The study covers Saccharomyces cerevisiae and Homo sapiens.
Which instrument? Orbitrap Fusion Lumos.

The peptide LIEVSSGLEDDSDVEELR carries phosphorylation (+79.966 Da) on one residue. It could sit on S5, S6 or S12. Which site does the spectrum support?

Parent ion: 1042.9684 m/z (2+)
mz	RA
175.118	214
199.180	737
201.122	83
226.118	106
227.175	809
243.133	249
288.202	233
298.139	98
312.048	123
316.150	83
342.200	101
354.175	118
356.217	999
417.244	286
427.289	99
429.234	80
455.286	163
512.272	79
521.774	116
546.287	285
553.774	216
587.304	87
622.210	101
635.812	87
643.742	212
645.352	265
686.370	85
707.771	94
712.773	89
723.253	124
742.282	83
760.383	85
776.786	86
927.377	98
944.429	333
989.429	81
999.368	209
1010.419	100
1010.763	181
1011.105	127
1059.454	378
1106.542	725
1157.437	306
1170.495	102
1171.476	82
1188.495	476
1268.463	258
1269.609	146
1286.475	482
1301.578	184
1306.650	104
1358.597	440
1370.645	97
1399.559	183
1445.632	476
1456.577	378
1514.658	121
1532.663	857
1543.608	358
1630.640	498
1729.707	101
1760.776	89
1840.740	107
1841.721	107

The peptide is LIEVSSGLEDDS(ph)DVEELR, with the modification on S12. S12 fits y9 at 1157.437, y10 at 1286.475 and y12 at 1456.577; the alternative, S6, fails to. What is seen for y10 at 1286.475, y12 at 1456.577 and y13 at 1543.608 fits S12 and does not fit S5.

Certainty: very strong, 99%
Fragment matches: 356.22 -> b3, 1532.66 -> y14-98, 227.18 -> b2, 199.18 -> a2, 1630.64 -> y14, 1286.48 -> y10, 1188.50 -> y10-98, 1445.63 -> y13-98, 1358.60 -> y12-98, 1456.58 -> y12, 1059.45 -> y9-98, 1543.61 -> y13, 944.43 -> y8-98, 1157.44 -> y9, 417.24 -> y3, 546.29 -> y4, 645.35 -> y5, 1268.46 -> y10-18, 243.13 -> int IE, 288.20 -> y2, 175.12 -> y1, 643.74 -> y10^2+, 1301.58 -> y11-98, 1399.56 -> y11, 455.29 -> b4, 1841.72 -> y16-17, 1840.74 -> y16-18, 1729.71 -> y15, 342.20 -> int IEV, 427.29 -> a4, 298.14 -> int EVS-18, 927.38 -> y7, 1760.78 -> y16-98, 686.37 -> b7, 760.38 -> y6, 316.15 -> int EVS, 429.23 -> int IEVS